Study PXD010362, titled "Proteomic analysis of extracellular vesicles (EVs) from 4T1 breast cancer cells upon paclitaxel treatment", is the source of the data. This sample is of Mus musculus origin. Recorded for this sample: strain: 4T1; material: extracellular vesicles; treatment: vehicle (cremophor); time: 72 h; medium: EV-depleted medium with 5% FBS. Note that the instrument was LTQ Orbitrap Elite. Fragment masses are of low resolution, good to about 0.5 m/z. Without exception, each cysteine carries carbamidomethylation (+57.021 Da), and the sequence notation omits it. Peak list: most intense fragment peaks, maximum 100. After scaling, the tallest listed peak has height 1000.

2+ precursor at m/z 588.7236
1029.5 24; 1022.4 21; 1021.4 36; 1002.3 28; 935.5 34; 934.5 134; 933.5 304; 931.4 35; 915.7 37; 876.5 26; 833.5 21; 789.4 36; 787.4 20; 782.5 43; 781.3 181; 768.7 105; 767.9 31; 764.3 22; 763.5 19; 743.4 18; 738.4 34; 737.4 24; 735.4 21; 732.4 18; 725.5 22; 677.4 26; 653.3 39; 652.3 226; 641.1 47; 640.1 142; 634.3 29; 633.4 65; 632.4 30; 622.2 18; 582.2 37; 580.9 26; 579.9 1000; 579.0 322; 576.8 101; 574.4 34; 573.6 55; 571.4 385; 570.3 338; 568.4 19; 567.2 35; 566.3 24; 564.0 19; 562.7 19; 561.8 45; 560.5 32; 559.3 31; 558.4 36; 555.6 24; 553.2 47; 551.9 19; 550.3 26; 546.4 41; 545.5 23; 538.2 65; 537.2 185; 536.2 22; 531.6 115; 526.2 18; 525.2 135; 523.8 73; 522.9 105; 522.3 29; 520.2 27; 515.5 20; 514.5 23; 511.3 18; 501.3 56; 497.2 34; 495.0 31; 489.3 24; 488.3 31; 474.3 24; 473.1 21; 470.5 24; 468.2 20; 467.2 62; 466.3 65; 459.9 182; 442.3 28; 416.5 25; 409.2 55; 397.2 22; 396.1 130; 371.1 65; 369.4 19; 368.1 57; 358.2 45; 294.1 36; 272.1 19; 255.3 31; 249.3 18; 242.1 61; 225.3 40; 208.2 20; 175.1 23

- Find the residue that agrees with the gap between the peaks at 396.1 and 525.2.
  The difference is 129.1, which corresponds to glutamate (E), residue mass 129.0.

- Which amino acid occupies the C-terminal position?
  Arginine, i.e. R.

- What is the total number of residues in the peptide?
  A total of 9 residues.

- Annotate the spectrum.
  m/z 175.1: y1
m/z 409.2: y3
m/z 537.2: y4
m/z 652.3: y5
m/z 781.3: y6
m/z 459.9: y7++
m/z 396.1: b3
m/z 525.2: b4
m/z 640.1: b5
m/z 931.4: b7
m/z 1002.3: b8
m/z 520.2: y4-NH3
m/z 764.3: y6-NH3
m/z 622.2: b5-H2O
m/z 368.1: a3
m/z 497.2: a4
m/z 579.9: precursor-H2O++
m/z 397.2: b3 isotope
m/z 526.2: b4 isotope
m/z 538.2: y4 isotope
m/z 641.1: b5 isotope
m/z 653.3: y5 isotope

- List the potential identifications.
  - [-17.0265]-CDHEDQYAR (prob. 99%)

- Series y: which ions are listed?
  y1, y3, y4, y5, y6 and y7.